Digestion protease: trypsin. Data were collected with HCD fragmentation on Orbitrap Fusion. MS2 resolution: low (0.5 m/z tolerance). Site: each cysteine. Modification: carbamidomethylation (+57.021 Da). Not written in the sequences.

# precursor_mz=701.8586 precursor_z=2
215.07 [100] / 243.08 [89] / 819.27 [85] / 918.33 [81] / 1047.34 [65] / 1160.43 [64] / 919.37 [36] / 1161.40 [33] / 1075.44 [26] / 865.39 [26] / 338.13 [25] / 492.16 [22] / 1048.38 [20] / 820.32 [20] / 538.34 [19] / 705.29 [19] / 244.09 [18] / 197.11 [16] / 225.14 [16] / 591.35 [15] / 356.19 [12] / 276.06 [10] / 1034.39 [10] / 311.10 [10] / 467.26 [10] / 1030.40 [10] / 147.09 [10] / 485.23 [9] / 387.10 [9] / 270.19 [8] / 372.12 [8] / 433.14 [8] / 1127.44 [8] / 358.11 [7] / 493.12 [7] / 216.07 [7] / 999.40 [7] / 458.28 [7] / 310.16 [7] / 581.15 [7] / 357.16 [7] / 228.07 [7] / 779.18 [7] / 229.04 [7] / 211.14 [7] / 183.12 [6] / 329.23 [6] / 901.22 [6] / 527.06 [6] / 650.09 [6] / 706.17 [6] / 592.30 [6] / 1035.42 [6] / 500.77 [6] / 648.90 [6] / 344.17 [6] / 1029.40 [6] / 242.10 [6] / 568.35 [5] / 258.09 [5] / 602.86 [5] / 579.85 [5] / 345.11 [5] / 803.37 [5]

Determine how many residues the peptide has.
12 residues long.

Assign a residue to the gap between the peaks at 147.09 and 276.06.
The gap comes to 128.97. The residue that fits is glutamate (E), residue mass 129.04.

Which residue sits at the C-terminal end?
Lysine (K).

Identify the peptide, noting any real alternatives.
EILEVNNVSEEK
Chance of being right: 0.99

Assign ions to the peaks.
y(1) 147.09 | a(2) 215.07 | b(2)-H2O 225.14 | b(2) 243.08 | y(2)-H2O 258.09 | y(2) 276.06 | b(3)-H2O 338.13 | b(3) 356.19 | y(3)-H2O 387.10 | b(4)-H2O 467.26 | b(4) 485.23 | y(4) 492.16 | y(4) isotope 493.12 | y(5) 591.35 | y(5) isotope 592.30 | y(6) 705.29 | y(6) isotope 706.17 | y(7) 819.27 | y(7) isotope 820.32 | y(8) 918.33 | y(8) isotope 919.37 | y(9)-H2O 1029.40 | y(9)-NH3 1030.40 | y(9) 1047.34 | y(9) isotope 1048.38 | b(10) 1127.44 | y(10) 1160.43 | y(10) isotope 1161.40

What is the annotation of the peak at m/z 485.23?
The peak at m/z 485.23 belongs to b(4), i.e. the first 4 residues (EILE), charge 1+.